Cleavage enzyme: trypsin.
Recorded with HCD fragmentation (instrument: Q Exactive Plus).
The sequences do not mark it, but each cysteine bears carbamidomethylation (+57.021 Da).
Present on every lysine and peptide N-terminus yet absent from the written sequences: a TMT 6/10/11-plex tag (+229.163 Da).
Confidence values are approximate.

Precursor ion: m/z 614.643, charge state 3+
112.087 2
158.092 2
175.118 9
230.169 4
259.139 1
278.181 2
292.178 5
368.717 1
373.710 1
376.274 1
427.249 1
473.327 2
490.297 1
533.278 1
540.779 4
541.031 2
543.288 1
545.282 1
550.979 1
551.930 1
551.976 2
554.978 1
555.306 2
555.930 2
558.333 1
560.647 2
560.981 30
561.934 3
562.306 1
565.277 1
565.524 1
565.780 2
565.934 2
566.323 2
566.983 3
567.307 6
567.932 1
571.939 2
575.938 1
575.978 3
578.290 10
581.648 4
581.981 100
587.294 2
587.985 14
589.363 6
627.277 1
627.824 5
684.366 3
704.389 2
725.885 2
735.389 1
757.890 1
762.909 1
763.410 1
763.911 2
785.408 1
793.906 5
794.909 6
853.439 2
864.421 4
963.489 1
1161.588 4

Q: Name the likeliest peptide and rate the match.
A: AGS[Phospho]RPTVCDVITTR 0.99

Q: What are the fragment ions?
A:
581.98 prec-H3PO4+++
578.29 b9-H3PO4++
175.12 y1
589.36 y5
627.82 b10-H3PO4++
292.18 b4-H3PO4++
1161.59 y10
230.17 tag ion
864.42 y7
684.37 b11-H3PO4++
112.09 immonium R-NH3
704.39 y6
158.09 y1-NH3
259.14 y2-NH3
963.49 y8
490.30 y4
627.28 b9++
427.25 b3-H3PO4
785.41 b13-H3PO4++

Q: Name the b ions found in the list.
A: b9.